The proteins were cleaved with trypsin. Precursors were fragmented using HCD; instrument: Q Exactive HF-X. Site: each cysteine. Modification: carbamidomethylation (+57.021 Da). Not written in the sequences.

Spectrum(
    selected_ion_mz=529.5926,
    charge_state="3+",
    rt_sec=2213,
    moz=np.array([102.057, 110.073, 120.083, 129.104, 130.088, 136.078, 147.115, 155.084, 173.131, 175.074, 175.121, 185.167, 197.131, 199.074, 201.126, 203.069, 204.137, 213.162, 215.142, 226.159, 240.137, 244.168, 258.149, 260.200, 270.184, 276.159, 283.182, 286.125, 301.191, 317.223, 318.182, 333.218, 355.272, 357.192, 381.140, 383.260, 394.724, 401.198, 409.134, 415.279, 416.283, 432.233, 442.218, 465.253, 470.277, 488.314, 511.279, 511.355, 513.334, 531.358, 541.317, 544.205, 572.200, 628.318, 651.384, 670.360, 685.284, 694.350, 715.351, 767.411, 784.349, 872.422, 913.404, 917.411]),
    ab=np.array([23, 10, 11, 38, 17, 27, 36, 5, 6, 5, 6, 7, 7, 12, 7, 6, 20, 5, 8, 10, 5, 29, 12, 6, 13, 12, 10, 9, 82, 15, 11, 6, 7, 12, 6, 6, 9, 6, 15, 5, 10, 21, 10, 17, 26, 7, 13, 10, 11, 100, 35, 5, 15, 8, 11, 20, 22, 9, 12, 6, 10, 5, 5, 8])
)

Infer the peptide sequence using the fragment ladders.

Precursor m/z 529.5926, charge 3+, neutral mass 1585.756 Da.

We read the y series from the C-terminus, starting from water plus a proton (19.018):
y1 147.115: +128.097 = K
y2 204.137: +57.022 = G
y3 318.182: +114.045 = N
y4 465.253: +147.071 = F
y5 628.318: +163.065 = Y
y6 715.351: +87.033 = S
y8 917.411: +202.060 = perhaps A + M, or D + S (order unknown)
Taking the last y ion from MH+ leaves 669.35 = a gap that this step does not resolve

b series, N-terminal end first, starting from the mass of a proton (1.007):
b? 357.192: +356.185 = a gap that this step does not resolve
b? 470.277: +113.085 = L/I
b? 541.317: +71.040 = A
b? 670.360: +129.043 = E
b? 872.422: +202.062 = perhaps A + M, or D + S (order unknown)

These singly charged ions give only part of the sequence: <gap 356.185>LAE<gap 202.062>SYFNGK. Any L could be I.

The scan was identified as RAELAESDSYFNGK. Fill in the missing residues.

356.185 Da is RAE, whose residues add up to 356.181.
202.062 Da is SD, whose residues add up to 202.059.
Whole peptide: calculated 1585.737 Da, measured 1585.756.

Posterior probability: 0.99
Assignments:
- 147.115: y1
- 204.137: y2
- 318.182: y3
- 465.253: y4
- 628.318: y5
- 715.351: y6
- 917.411: y8
- 357.192: b3
- 470.277: b4
- 541.317: b5
- 670.360: b6
- 872.422: b8
- 129.104: y1-H2O
- 130.088: y1-NH3
- 102.057: imm E
- 120.083: imm F
- 136.078: imm Y